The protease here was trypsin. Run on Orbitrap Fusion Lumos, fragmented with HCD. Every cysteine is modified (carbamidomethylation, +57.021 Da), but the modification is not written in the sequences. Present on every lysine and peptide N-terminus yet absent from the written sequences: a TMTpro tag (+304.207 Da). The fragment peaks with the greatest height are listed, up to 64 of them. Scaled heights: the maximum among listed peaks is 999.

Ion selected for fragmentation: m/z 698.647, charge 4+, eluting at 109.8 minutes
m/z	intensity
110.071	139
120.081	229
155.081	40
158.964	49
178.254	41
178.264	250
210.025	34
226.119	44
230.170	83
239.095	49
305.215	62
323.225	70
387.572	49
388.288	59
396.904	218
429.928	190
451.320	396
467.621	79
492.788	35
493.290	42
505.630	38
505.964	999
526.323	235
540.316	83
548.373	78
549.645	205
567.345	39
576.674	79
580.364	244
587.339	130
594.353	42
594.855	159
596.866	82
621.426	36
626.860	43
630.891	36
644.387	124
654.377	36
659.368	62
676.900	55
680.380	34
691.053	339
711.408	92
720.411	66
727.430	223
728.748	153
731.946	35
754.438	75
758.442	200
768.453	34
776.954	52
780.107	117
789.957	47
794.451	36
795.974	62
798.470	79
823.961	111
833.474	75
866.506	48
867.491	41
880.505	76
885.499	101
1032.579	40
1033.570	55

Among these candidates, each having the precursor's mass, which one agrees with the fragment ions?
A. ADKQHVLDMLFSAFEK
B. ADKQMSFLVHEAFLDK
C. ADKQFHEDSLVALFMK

Option A, ADKQHVLDMLFSAFEK. Matched b and y ion counts: 17 for A, 2 for B and 2 for C.

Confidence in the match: 99%
Interpreted peaks:
mz,ion
110.071,immonium H
120.081,immonium F
305.215,whole tag
396.904,b_5 3+
429.928,b_6 3+
451.320,y_1
467.621,b_7 3+
505.964,b_8 3+
526.323,b_4 2+
549.645,b_9 3+
580.364,y_2
587.339,b_10 3+
594.855,b_5 2+
644.387,b_6 2+
727.430,y_3
758.442,b_8 2+
798.470,y_4
823.961,b_9 2+
867.491,y_5-H2O
880.505,b_10 2+
885.499,y_5